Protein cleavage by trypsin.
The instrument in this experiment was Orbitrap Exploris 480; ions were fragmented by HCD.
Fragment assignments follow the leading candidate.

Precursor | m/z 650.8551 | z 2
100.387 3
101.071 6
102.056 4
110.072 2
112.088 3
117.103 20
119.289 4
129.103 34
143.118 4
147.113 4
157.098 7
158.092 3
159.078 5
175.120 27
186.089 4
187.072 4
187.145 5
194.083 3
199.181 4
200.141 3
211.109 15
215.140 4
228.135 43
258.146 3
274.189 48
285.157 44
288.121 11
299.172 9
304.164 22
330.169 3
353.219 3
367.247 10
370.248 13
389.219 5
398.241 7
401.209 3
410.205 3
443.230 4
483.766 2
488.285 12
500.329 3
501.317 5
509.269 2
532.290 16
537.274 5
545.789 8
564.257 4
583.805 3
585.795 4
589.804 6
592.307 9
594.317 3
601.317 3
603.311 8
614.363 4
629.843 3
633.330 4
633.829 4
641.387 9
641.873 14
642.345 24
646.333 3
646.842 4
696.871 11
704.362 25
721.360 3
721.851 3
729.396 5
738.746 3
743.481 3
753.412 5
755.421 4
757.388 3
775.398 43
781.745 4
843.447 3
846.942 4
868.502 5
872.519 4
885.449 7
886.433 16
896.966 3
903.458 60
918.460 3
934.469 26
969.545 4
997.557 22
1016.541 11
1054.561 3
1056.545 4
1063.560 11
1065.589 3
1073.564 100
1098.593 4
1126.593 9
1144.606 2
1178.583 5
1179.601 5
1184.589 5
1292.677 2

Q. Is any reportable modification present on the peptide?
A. None to report.

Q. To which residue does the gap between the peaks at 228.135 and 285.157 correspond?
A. The residue mass of glycine (G) is 57.021, which matches the gap of 57.022.

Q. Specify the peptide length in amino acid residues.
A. It has 12 residues.

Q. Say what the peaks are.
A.
y10: 1073.564
y8: 903.458
y2: 274.189
b3: 285.157
y7: 775.398
b2: 228.135
y1: 175.120
y6: 704.362
y8-NH3: 886.433
b2-NH3: 211.109
a4: 370.248
y4: 488.285
int ATD: 288.121
y9: 1016.541
int QGI: 299.172
y11-H2O^2: 592.307
y5: 603.311
b4: 398.241
y8-H2O: 885.449
imm Q: 101.071
y11-NH3: 1184.589
y3: 389.219
int QG: 186.089
y10-NH3: 1056.545
y8-H2O^2: 443.230
y7-H2O: 757.388
y11^2: 601.317
a2: 200.141
y1-NH3: 158.092
imm R-NH3: 112.088
b5-NH3: 509.269

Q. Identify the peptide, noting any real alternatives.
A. {"VQGIQATDVDVR": 0.90}

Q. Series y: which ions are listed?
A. y1, y2, y3, y4, y5, y6, y7, y8, y9, y10 and y11.

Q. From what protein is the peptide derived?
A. UPF0272 protein DICTH 1434 (DEACI_2547, A0A8S0XXN3), residues 52 to 63.